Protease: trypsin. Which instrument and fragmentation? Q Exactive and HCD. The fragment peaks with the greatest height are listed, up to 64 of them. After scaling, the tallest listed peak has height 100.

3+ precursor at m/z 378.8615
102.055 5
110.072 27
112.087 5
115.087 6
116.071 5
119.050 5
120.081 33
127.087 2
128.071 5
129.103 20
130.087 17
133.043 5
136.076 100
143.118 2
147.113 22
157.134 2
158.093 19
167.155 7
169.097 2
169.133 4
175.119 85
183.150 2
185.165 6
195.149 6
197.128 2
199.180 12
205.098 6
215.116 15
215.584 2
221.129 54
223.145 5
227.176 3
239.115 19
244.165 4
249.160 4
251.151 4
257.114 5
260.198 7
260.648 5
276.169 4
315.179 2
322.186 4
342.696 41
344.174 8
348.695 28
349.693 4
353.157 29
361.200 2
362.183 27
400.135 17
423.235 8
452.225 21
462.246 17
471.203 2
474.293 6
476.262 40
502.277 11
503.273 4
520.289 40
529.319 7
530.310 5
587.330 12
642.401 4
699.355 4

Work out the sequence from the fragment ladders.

Precursor (3+) at m/z 378.8615: neutral mass 1133.563 Da.

Series: y; read from: C-terminus; start: water plus a proton (19.018):
y1 175.119: +156.101 = R
y2 322.186: +147.067 = F
y3 423.235: +101.049 = T
y4 520.289: +97.054 = P
From the final y ion to the full peptide (MH+): 614.28 = a stretch of undetermined residues

b ladder (N-terminus first), start = proton (1.007):
b2 239.115: +238.108 = a gap that could be H + T
b3 353.157: +114.042 = N
b4 452.225: +99.068 = V

Across the two ladders, b 452.225 to the complement of y 520.289: 163.06 = Y

Combined: <238.108>NVYPTFR. These steps give only the mass of each gap.

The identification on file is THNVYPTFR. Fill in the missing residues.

TH weighs 238.107, for the gap of 238.108.
The whole peptide comes to 1133.562 Da, against 1133.563 measured.

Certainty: 99%
Fragment annotation:
175.119,y1
322.186,y2
423.235,y3
520.289,y4
260.648,y4²⁺
239.115,b2
353.157,b3
452.225,b4
158.093,y1-NH3
502.277,y4-H2O
110.072,imm H
112.087,imm R-NH3
120.081,imm F
136.076,imm Y